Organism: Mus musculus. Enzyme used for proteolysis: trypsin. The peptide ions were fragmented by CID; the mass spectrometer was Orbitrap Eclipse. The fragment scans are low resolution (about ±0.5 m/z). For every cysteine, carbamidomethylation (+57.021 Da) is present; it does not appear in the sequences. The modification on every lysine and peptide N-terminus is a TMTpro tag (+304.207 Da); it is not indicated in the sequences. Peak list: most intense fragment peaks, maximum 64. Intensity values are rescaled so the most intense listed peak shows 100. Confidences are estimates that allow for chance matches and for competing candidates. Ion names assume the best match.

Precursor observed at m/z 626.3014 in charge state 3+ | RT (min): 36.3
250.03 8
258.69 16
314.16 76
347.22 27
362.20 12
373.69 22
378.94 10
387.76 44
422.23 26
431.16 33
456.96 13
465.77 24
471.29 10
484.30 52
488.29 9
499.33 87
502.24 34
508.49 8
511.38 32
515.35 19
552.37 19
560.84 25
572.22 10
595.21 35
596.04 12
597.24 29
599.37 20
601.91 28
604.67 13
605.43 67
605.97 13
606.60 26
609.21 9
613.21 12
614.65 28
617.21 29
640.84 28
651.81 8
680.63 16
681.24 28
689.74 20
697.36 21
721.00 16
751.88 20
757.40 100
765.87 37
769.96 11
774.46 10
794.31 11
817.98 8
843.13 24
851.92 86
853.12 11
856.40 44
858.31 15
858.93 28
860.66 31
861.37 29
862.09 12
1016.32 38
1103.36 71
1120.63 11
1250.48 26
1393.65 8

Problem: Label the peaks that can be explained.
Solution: 347.22 y3 +GDR, 484.30 y4 +H, 597.24 y5 +L, 757.40 y6 +C, 856.40 y7 +V, 1016.32 y8 +C, 1103.36 y9 +S, 1250.48 y10 +F, 689.74 y11^2 +Q, 362.20 b1 +G, 499.33 b2 +H, 314.16 b3^2 +Q, 774.46 b4 +F, 387.76 b4^2, 861.37 b5 +S, 431.16 b5^2, 511.38 b6^2 +C, 1120.63 b7 +V, 560.84 b7^2, 640.84 b8^2 +C, 1393.65 b9 +L, 697.36 b9^2, 765.87 b10^2 +H, 794.31 b11^2 +G, 851.92 b12^2 +D, 502.24 b6-H2O^2, 471.29 a2, 599.37 a3

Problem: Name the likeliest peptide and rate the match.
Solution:
* GHQFSCVCLHGDR [99%]

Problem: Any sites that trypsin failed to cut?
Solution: No, none.

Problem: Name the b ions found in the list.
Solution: b1, b2, b3, b4, b5, b6, b7, b8, b9, b10, b11 and b12.

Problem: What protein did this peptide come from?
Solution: ATP-dependent RNA helicase DDX1 (Ddx1, Q91VR5), residues 537 to 549.